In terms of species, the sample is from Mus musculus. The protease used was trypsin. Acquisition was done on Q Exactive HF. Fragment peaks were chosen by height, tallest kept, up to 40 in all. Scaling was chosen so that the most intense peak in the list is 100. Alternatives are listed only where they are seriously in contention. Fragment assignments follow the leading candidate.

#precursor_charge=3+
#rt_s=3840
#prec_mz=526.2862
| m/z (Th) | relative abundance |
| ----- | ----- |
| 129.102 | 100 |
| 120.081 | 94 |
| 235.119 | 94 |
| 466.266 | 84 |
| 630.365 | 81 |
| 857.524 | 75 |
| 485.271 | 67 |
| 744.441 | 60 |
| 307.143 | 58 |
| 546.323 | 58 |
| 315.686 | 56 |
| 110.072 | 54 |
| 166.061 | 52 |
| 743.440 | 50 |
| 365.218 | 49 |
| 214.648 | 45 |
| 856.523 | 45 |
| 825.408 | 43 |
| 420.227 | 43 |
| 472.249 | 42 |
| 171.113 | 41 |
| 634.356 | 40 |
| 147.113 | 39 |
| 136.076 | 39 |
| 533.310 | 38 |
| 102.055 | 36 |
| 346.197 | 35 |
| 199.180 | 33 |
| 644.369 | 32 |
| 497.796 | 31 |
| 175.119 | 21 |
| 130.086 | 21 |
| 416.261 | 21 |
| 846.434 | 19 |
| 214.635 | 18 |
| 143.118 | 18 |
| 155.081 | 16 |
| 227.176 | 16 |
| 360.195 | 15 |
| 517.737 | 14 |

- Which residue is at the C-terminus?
  It is lysine (K).

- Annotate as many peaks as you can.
  immonium E	102.055
y1-18	129.102
y1-17	130.086
y1	147.113
a2	171.113
y2	307.143
y5^2	315.686
internal-PPGI	365.218
y3	420.227
b5	466.266
y8^2	472.249
y4	533.310
y5	630.365
b7	634.356
y7	846.434

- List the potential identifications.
  TPPGIPAPSEPLLC[+57.0215]K
ID confidence: firm, 99%
Probably mixed in: AGKLDPHLVLDQLR (3+), giving y1 175.119, y3 416.261, b5 485.271, y5 644.369, y6 743.440, y7 856.523